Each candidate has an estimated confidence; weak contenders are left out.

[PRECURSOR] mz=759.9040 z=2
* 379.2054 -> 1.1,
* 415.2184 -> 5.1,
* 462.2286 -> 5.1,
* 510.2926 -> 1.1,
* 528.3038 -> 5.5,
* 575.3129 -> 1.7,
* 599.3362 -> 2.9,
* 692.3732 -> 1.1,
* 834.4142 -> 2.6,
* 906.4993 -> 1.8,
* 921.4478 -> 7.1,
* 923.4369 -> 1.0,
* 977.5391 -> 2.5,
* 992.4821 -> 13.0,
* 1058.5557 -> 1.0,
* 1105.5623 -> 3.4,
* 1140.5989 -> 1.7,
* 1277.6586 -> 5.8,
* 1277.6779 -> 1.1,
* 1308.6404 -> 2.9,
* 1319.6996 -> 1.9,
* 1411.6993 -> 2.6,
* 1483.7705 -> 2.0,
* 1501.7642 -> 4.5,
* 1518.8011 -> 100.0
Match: LQHYAK[hydroxyisobutyryl]IAADFR
Confidence: low, 40%
Also possible: none of these, low, 60%
Measured neutral mass: 1517.793 Da
Assignments:
692.3732 y6
906.4993 y7
977.5391 y8
1140.5989 y9
1277.6586 y10
379.2054 b3
1518.8011 precursor

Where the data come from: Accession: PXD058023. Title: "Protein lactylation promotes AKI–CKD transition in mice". Source species: Mus musculus. Sample details: material: kidney. The proteins had been digested by trypsin. Acquisition was done on timsTOF Pro. Fragment m/z values are singly charged equivalents where a charge could be assigned, and as recorded otherwise.